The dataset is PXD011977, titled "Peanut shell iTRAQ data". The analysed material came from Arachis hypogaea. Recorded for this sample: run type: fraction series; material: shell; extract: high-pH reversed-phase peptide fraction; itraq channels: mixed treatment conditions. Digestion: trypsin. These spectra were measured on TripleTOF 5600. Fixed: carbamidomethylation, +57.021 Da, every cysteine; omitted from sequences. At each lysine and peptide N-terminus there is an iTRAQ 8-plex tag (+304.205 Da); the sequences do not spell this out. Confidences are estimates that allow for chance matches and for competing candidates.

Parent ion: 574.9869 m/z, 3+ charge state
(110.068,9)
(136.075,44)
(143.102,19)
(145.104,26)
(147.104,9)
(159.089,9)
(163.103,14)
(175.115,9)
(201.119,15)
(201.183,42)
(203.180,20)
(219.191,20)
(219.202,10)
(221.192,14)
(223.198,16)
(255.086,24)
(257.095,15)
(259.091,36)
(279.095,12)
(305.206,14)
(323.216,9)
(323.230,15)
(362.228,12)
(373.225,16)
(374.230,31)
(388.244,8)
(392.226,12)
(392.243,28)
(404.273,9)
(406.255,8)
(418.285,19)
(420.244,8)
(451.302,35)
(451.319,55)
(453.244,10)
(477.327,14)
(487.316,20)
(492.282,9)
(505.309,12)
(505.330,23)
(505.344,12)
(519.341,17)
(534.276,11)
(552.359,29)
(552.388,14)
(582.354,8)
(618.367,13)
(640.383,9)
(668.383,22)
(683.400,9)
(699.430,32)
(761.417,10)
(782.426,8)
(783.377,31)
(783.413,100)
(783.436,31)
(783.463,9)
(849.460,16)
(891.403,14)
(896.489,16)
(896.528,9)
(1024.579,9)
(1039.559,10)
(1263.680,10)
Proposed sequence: SLYDIQFTK
Posterior probability: 0.50
Other contenders: SLYDLQFTK (0.50)
Peak labels for the first candidate:
  136.075 imm. Y
  392.243 b1
  451.319 y1
  477.327 a2
  487.316 b2-H2O
  505.330 b2
  552.359 y2
  640.383 a3
  668.383 b3
  699.430 y3
  783.413 b4
  896.489 b5
  1024.579 b6